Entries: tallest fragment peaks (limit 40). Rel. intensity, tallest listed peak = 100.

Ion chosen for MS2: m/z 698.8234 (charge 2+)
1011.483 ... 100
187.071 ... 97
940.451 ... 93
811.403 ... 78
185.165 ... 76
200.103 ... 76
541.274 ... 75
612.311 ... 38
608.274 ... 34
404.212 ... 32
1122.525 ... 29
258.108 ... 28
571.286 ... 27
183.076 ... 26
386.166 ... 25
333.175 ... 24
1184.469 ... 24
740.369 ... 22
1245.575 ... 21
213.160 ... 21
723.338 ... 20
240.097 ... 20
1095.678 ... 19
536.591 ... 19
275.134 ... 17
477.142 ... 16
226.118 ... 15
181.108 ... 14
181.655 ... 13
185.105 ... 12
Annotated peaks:
m/z 187.071: b(2)
m/z 200.103: internal AQ
m/z 240.097: b(3)-H2O
m/z 258.108: b(3)
m/z 333.175: y(3)
m/z 386.166: b(4)
m/z 404.212: y(4)
m/z 541.274: y(5)
m/z 612.311: y(6)
m/z 723.338: y(7)-NH3
m/z 740.369: y(7)
m/z 811.403: y(8)
m/z 940.451: y(9)
m/z 1011.483: y(10)
m/z 1122.525: y(11)-NH3
Leading candidate: ADAQAEAQAHAGEK [near certain]
Precursor error: -4.0 ppm; Intensity explained: 68%; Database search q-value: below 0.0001; Protein match: Starmaker (LMXM_25_1820, E9AXR4); Species: Leishmania mexicana

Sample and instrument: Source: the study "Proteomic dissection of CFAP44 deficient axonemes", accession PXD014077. The origin of the sample is Leishmania mexicana MHOM/GT/2001/U1103. Sample conditions: strain: MHOM/GT/2001/U1103 Cas9 T7; material: flagellar skeletons (axonemes) of promastigotes; genotype: parental (Cas9 T7); extract: detergent- and salt-insoluble flagellar skeleton fraction. Digestion protease: trypsin. How were the spectra acquired? On Q Exactive, using HCD.